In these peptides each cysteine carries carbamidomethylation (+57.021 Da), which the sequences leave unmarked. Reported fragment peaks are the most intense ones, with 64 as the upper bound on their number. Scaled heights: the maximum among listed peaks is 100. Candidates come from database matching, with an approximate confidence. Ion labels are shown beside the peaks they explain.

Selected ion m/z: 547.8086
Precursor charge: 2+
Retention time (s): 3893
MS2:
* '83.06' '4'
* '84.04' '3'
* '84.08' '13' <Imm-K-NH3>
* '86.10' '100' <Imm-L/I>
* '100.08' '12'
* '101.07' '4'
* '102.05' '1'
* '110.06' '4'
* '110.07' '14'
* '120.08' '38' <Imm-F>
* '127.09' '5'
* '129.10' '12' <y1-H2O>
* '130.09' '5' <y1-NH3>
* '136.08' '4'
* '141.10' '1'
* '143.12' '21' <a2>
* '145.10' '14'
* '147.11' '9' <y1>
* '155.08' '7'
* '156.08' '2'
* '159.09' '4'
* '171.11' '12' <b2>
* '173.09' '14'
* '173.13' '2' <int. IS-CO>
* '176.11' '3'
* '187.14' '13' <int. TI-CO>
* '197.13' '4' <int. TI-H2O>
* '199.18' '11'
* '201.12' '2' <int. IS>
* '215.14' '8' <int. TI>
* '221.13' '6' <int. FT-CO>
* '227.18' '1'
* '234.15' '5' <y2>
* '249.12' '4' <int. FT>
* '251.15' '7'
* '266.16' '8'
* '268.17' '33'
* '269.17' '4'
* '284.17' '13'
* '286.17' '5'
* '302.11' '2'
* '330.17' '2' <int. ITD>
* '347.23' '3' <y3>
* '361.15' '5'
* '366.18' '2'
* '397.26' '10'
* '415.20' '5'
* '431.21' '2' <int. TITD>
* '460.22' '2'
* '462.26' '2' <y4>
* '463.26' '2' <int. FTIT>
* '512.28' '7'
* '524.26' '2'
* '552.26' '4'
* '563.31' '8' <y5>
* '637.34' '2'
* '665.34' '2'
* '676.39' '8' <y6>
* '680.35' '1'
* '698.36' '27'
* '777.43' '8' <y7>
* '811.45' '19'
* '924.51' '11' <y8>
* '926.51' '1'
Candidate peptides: {"VAFTITDISK": "99%"}
Elemental formula: C50H83N11O16
Intensity explained: 53%
Cleavages seen: 8 of 9
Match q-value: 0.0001
Observed mass: 1093.603 Da
Residues whose order the peaks leave open: V1-A2

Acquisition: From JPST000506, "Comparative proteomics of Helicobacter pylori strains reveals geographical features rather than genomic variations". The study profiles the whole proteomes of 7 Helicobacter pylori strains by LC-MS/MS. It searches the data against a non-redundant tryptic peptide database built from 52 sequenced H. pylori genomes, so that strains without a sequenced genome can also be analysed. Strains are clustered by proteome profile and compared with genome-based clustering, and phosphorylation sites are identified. Sample conditions: organism: Helicobacter pylori. The digesting enzyme was trypsin.